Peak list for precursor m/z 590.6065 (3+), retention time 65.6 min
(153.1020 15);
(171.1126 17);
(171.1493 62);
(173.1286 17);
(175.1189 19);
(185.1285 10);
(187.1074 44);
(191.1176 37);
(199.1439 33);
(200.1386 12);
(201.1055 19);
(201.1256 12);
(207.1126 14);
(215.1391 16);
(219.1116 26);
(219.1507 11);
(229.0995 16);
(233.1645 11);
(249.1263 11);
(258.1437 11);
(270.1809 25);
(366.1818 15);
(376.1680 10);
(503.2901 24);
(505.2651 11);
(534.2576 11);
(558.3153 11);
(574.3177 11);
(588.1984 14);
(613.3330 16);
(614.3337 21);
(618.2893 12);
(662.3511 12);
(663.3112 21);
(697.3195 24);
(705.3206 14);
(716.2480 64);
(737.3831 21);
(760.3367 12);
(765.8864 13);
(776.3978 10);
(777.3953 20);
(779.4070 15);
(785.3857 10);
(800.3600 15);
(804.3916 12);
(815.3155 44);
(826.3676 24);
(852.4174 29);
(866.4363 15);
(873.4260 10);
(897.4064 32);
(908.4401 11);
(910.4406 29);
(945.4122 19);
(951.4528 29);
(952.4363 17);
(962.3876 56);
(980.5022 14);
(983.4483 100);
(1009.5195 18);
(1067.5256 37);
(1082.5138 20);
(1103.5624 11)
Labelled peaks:
153.1020: b2-H2O
171.1126: b2
258.1437: b3
534.2576: y9²⁺
663.3112: y5
760.3367: b8
800.3600: y14²⁺
826.3676: y6
873.4260: b9
897.4064: y7
1067.5256: y9
Peptide: LGSDVAC(+57.02)GLAYTDYHK (90%)
Modified residues: carbamidomethylation on C7
Explained intensity: 15%
Bond coverage: 7 of 15
Source protein: 2-hydroxyacyl-CoA lyase 2 (Ilvbl, A0A061I2U9)
Protein's organism: Cricetulus griseus
Looks chimeric with: VVMDYANLEK, charge 2, m/z 591.29; its peaks: b2 199.1439, y5 574.3177, y6 737.3831, y8 983.4483, y9 1082.5138

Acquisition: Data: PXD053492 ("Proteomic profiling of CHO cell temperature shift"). Taxon: Cricetulus griseus. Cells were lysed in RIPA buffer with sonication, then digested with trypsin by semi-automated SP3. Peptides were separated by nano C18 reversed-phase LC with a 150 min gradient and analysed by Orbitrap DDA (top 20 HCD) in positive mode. Experimental condition: strain: CHO-K1 (monoclonal antibody producing); material: cells; medium: SFM-II; treatment: 37 °C (no shift). Proteolytic enzyme: trypsin. The spectra come from Orbitrap Eclipse, and fragmentation was by HCD.